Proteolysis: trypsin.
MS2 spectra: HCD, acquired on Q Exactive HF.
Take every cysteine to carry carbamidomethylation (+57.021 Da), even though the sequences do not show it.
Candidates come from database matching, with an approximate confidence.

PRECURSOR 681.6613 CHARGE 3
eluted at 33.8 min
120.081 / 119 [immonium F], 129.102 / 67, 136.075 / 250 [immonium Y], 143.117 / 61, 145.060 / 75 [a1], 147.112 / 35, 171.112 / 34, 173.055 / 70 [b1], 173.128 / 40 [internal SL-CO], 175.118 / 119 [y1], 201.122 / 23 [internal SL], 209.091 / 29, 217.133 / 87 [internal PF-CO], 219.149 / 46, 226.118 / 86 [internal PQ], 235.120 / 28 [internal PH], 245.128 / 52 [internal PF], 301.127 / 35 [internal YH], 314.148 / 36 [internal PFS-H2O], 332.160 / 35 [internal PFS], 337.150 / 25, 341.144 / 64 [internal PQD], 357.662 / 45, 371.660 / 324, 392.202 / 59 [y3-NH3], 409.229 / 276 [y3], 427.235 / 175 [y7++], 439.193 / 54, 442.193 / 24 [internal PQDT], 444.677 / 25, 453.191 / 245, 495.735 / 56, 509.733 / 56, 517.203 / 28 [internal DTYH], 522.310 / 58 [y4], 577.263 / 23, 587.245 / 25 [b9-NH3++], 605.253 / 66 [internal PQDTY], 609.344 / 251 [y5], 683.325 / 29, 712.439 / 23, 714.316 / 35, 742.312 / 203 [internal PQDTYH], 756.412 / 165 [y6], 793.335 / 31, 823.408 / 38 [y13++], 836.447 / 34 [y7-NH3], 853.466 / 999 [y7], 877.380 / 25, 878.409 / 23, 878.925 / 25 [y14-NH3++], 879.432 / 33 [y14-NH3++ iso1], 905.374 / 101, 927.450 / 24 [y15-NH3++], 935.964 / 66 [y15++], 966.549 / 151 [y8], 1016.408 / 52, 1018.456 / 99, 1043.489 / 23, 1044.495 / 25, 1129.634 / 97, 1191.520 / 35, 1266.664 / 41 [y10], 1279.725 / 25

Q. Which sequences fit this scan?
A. (carb)-EPQDTYHYLPFSLPHR, 0.90

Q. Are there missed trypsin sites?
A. Count: 0.

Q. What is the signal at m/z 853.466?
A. For m/z 853.466, the assignment is y7: the last 7 residues (PFSLPHR), charge 1+.